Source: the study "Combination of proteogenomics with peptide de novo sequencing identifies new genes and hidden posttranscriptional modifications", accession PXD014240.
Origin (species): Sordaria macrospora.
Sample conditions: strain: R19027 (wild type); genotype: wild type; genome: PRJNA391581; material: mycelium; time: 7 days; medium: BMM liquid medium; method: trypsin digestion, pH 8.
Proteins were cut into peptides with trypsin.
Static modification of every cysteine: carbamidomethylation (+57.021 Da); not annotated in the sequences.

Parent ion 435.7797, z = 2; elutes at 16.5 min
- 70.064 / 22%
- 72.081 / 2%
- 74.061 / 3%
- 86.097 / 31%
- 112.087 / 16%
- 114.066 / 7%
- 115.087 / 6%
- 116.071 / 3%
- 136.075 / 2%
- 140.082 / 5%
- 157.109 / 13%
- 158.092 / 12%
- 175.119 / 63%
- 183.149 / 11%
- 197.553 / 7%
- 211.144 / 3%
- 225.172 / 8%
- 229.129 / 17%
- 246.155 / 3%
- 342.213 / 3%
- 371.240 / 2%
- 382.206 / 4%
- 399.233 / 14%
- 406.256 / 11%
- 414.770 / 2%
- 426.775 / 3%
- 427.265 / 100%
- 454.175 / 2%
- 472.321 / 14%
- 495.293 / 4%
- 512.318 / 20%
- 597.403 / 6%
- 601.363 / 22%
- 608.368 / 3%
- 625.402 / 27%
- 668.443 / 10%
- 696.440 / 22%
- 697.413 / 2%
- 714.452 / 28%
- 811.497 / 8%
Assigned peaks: imm(L/I) 86.097, imm(R-NH3) 112.087, y1-H2O 157.109, y1-NH3 158.092, y1 175.119, y2-NH3 229.129, y2 246.155, y3-NH3 342.213, a3 371.240, b3-NH3 382.206, b3 399.233, prec-H2O 2+ 426.775, prec-NH3 2+ 427.265, y4 472.321, b4-NH3 495.293, b4 512.318, a5 597.403, y5 601.363, b5-NH3 608.368, b5 625.402, a6 668.443, b6 696.440, y6-NH3 697.413, y6 714.452
Shortlist:
- RIEIIAR | almost certain
Modified residues: none; Formula: C38H71N13O10; Monoisotopic mass: 869.5447 Da; Mass error: +0.2 ppm; Cleavages seen: 6 of 6; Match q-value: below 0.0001; Source protein: 60S ribosomal protein L32 (SMACR_01898, A0A8S9A0Z9); Protein positions: 106-112; Protein's organism: Sordaria macrospora; Observed mass: 869.545 Da; Order not shown by the fragments: none